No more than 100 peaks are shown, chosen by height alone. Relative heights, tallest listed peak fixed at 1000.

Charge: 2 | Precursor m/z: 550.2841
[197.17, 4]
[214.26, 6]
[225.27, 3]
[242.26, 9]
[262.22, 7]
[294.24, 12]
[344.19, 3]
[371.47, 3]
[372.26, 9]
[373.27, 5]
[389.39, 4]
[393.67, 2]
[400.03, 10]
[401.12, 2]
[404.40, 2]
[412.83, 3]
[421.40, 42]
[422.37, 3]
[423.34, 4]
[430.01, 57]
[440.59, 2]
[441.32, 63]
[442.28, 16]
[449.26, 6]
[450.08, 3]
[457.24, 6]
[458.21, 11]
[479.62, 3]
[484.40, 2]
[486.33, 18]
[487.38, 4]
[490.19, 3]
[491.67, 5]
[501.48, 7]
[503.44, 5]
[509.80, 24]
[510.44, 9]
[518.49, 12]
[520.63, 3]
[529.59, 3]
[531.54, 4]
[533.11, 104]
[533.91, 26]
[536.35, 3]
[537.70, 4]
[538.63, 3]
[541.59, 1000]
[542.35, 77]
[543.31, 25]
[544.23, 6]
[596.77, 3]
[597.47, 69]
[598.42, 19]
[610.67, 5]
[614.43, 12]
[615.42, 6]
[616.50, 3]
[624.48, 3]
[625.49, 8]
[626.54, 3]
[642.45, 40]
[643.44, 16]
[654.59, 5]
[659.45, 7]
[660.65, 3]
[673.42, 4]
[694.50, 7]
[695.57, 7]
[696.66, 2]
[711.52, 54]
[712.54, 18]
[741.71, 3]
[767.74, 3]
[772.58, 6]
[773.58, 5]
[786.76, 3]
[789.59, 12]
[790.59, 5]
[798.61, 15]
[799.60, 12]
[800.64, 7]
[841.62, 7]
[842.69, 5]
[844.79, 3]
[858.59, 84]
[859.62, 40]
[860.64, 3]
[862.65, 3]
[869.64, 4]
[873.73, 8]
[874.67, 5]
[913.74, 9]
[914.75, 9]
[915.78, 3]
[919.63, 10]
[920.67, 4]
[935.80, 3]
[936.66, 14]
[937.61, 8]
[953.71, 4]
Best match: QIFNGVFM(+15.99)K
Conf.: confident
Modified residues: oxidation on M8
Molecular formula: C51H78N12O13S
Monoisotopic mass: 1098.5532 Da
Precursor error: +0.4 ppm
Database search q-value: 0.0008
Measured neutral mass: 1098.554 Da
Residues the ladder does not order: Q1-I2, G5-V6, F7-K9
Fragment matches: [(430.01, "y7²⁺"), (441.32, "y3"), (442.28, "y3 13C"), (541.59, "prec-H2O²⁺"), (597.47, "y5"), (598.42, "y5 13C"), (642.45, "b6-NH3"), (643.44, "b6-NH3 13C"), (711.52, "y6"), (712.54, "y6 13C"), (858.59, "y7"), (859.62, "y7 13C")]

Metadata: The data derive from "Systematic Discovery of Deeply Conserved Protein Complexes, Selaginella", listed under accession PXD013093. The specimen is from Selaginella moellendorffii. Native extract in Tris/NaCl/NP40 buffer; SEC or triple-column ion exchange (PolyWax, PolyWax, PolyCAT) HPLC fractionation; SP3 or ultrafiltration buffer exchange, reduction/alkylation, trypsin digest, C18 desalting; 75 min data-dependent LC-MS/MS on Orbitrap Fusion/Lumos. Sample conditions: run type: fraction series; material: green tissue; extract: native protein extract, size exclusion chromatography; fraction: SEC fraction 06. Digestion enzyme: trypsin. Note that the instrument was Orbitrap Fusion Lumos. Fragment masses are of low resolution, good to about 0.5 m/z.